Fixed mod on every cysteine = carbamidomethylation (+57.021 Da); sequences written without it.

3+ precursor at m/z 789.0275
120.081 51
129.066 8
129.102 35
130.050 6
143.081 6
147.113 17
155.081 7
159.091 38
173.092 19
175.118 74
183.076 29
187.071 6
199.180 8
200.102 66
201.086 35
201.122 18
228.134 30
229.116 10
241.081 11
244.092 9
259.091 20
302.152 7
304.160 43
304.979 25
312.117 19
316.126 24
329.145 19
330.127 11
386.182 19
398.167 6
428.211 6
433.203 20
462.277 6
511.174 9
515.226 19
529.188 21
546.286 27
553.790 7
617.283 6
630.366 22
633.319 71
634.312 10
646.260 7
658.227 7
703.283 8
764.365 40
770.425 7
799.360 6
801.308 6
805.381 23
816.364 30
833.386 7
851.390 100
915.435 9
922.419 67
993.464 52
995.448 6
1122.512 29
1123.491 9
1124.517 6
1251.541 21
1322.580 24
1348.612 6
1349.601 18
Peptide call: AQWEMGIVQAEEAASMSIEER, 99%
Molecular formula: C99H157N27O36S2; Calculated mass: 2364.0726 Da; Backbone bonds with an ion: 19 of 20; Order taken from the database: A1-Q2
Fragment annotation: AA internal = 143.081, imm(W) = 159.091, AE-CO internal = 173.092, y_1 = 175.118, b_2-NH3 = 183.076, b_2 = 200.102, AE internal = 201.086, SI internal = 201.122, VQ internal = 228.134, EE-H2O internal = 241.081, EE internal = 259.091, MGI internal = 302.152, y_2 = 304.160, AEE-H2O internal = 312.117, WE internal = 316.126, QAE internal = 329.145, AEE internal = 330.127, b_3 = 386.182, VQAE internal = 428.211, y_3 = 433.203, b_4 = 515.226, y_4 = 546.286, y_5 = 633.319, b_5 = 646.260, b_6 = 703.283, y_6 = 764.365, b_7 = 816.364, y_7-H2O = 833.386, y_7 = 851.390, b_8 = 915.435, y_8 = 922.419, y_9 = 993.464, y_10 = 1122.512, y_11 = 1251.541, y_12 = 1322.580

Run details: The analysed material came from Mus musculus. Experimental condition: material: male germ cells; fraction: fraction 1. The digest was prepared with trypsin. MS instrument: Q Exactive HF | fragmentation: HCD.